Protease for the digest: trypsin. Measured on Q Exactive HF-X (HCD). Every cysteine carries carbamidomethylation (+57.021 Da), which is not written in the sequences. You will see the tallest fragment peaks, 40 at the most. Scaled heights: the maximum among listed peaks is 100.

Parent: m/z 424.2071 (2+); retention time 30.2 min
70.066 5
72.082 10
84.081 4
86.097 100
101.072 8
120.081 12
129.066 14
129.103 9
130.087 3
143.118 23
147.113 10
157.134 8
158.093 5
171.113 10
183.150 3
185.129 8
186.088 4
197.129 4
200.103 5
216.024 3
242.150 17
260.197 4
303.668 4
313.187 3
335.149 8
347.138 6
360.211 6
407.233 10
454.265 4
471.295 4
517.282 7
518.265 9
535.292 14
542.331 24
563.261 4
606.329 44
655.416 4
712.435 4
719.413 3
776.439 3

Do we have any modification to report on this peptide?
Nope.

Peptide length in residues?
7 residues.

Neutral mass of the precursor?
Applying (m/z − 1.00728) × 2 yields 846.400 Da.

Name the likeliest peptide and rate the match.
NAVIDCR
Chance of being right: 0.85
Also possible: another sequence or form, 0.15

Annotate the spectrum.
86.097 imm L/I, 72.082 imm V, 335.149 y2, 158.093 a2, 563.261 y4, 186.088 b2
Probable co-eluting peptide: AGLAQM(ox)LK/2 at m/z 424.24, with 129.066 b2, 147.113 y1, 242.150 b3, 260.197 y2, 313.187 b4, 407.233 y3, 535.292 y4, 606.329 y5, 719.413 y6, 776.439 y7